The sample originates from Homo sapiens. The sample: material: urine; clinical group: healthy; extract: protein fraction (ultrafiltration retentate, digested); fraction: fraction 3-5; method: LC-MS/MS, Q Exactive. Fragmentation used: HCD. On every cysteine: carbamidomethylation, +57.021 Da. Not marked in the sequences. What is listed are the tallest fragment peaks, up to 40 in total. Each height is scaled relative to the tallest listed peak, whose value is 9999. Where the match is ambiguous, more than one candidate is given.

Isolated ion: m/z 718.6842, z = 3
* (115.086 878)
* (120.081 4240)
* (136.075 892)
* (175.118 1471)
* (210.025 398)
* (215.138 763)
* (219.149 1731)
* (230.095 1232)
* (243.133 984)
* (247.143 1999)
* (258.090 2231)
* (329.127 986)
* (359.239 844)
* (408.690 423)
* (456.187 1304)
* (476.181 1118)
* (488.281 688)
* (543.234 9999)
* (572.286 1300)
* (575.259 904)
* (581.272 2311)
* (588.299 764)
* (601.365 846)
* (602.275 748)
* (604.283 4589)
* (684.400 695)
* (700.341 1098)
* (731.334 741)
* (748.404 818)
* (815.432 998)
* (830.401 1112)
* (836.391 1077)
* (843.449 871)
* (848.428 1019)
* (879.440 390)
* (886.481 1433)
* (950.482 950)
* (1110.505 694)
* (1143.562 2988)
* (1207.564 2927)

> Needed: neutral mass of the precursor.
2153.031 Da, found by subtracting 1.00728 from the m/z and multiplying the difference by 3.

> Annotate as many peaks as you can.
175.12 y1 +R
359.24 y3 +LA
488.28 y4 +E
601.37 y5 +L
748.40 y6 +M[Oxidation]
879.44 y7 +M
950.48 y8 +A
1110.51 y9 +C
1207.56 y10 +P
604.28 y10 2+
247.14 b2 +VF
684.40 y6-CH4SO
886.48 y8-CH4SO
1143.56 y10-CH4SO
572.29 y10-CH4SO 2+
830.40 b9-H2O
219.15 a2
329.13 int PCA
120.08 imm F

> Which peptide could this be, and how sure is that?
VFVGATDSAVPCAMM[Oxidation]LELAR
Confidence in the match: 95%
Alternatives: VFVGATDSAVPCAM[Oxidation]MLELAR 5%
The doubt is over which residue is modified.

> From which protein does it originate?
Glutaminyl-peptide cyclotransferase (QPCT, Q16769), residues 153 to 172.

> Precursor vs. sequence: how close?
-0.5 ppm, based on a calculated m/z of 718.6846.

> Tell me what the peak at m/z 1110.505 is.
m/z 1110.505 is due to y9, that is, the last 9 residues (CAMMLELAR), charge 1+.

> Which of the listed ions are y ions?
y1, y3, y4, y5, y6, y7, y8, y9 and y10.